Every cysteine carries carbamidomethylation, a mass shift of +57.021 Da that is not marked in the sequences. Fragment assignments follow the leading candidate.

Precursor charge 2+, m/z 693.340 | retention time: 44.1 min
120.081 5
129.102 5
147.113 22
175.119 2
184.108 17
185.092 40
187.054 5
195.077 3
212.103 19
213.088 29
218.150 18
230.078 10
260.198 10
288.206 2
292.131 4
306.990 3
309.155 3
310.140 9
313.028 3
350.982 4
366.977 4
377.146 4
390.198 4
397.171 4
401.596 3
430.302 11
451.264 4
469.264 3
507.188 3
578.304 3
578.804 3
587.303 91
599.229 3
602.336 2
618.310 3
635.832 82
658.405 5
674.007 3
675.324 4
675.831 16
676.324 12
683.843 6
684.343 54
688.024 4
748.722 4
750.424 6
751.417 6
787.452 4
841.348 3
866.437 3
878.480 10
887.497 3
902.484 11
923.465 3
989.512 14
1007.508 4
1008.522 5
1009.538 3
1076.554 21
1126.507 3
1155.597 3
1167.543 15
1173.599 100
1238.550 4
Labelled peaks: 147.113 is y1+ +K, 260.198 is y2+ +I, 430.302 is y4+ +GI, 658.405 is y6+ +LD, 787.452 is y7+ +E, 902.484 is y8+ +D, 989.512 is y9+ +S, 1076.554 is y10+ +S, 1173.599 is y11+ +P, 587.303 is y11++, 635.832 is y12++ +P, 213.088 is b2+ +N(deam)P, 310.140 is b3+ +P, 397.171 is b4+ +S, 599.229 is b6+ +SD, 841.348 is b8+ +EL, 1126.507 is b11+ +DGI, 129.102 is y1-H2O+, 1155.597 is y11-H2O+, 578.304 is y11-H2O++, 195.077 is b2-H2O+, 292.131 is b3-H2O+, 185.092 is a2+, 684.343 is precursor-H2O++, 578.804 is y11-H2O++ 13C
Best candidate: N(deam)PPSSDELDGIIK - probable, 90%
PTMs: deamidation on N1
Chemical formula: C59H96N14O24
Bonds covered: 11 of 12
Protein: Conserved oligomeric Golgi complex subunit 5 (COG5, Q9UP83)
Protein positions: 507-519
Precursor neutral mass: 1384.665 Da

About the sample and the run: Taxon: Homo sapiens. The proteins were cleaved with trypsin. Fragmentation: HCD.